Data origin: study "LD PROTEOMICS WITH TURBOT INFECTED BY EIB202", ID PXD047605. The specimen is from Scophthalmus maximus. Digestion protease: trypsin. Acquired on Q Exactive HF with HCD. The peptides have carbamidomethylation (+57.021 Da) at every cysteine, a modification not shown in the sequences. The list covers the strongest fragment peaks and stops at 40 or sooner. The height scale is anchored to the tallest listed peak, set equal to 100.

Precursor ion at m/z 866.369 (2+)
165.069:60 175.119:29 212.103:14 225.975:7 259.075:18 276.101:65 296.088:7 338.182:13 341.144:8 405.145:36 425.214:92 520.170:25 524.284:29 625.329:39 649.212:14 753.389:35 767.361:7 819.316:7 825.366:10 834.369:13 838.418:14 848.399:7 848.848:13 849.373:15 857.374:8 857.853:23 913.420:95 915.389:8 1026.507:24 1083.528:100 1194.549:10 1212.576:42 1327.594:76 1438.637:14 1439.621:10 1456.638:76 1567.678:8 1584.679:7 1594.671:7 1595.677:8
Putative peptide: M(ox)QEDEGLCQTVSYR [0.99]
Molecular formula: C69H110N20O28S2
Explained intensity: 84%
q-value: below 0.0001
Observed mass: 1730.723 Da
Marked peaks: 1083.528 -> y9, 913.420 -> y7, 425.214 -> y3, 1327.594 -> y11, 1456.638 -> y12, 276.101 -> b2, 1212.576 -> y10, 625.329 -> y5, 405.145 -> b3, 753.389 -> y6, 524.284 -> y4, 175.119 -> y1, 520.170 -> b4, 1026.507 -> y8, 857.853 -> p-NH3 2+, 259.075 -> b2-NH3, 212.103 -> b2-CH4SO, 1438.637 -> y12-H2O, 649.212 -> b5, 338.182 -> y2, 834.369 -> p-CH4SO 2+, 1439.621 -> y12-NH3, 1194.549 -> y10-H2O, 341.144 -> b3-CH4SO, 1567.678 -> y13-NH3, 819.316 -> b7